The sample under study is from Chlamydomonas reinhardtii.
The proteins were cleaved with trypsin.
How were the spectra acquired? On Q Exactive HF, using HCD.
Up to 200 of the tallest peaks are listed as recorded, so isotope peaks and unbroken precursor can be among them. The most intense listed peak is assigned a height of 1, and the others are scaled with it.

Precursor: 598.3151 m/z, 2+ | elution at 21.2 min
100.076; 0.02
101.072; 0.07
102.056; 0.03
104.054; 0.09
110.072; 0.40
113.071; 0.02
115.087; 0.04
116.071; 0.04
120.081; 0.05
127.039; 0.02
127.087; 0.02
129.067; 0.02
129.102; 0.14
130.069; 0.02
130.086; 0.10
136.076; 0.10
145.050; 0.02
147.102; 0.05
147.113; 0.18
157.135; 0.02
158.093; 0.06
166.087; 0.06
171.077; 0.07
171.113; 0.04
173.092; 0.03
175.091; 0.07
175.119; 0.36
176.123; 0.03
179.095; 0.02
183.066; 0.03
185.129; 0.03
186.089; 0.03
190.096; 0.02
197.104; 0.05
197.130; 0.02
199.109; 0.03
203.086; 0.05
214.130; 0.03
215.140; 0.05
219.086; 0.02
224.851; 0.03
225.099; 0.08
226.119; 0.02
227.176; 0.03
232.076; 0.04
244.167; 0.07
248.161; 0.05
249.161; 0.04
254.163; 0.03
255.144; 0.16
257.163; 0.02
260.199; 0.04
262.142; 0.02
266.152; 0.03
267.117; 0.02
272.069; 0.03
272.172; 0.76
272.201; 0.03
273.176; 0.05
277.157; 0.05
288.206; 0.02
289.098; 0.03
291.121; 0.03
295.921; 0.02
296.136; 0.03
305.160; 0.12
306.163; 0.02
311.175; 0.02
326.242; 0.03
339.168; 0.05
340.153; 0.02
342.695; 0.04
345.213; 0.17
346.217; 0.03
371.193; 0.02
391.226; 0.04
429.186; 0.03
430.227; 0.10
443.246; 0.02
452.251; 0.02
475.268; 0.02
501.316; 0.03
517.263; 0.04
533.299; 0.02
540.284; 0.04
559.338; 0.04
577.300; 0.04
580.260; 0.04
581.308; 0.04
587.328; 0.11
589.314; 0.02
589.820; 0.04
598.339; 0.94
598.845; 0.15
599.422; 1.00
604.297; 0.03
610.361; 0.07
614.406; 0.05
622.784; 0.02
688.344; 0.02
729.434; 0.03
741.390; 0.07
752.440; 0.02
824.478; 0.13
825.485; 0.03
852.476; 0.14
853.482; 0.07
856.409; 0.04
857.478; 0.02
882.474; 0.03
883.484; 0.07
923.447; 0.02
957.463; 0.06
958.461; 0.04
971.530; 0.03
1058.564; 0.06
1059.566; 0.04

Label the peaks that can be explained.
y1: 175.119
y2: 288.206
y5: 501.316
y6: 614.406
y7: 729.434
y8: 857.478
y9: 971.530
y10: 1058.564
b2: 225.099
y1-NH3: 158.093
a2: 197.104
p-H2O++: 589.314
Q immonium: 101.072
H immonium: 110.072
y1 iso1: 176.123
y10 iso1: 1059.566

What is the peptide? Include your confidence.
HSNQDLAAALR (high)
Apparently also in the isolation window: GRPYIPPAPTK (2+), giving y1 147.113, b2 214.130, y2 248.161, y3 345.213, b5 587.328, y6 610.361, b8 852.476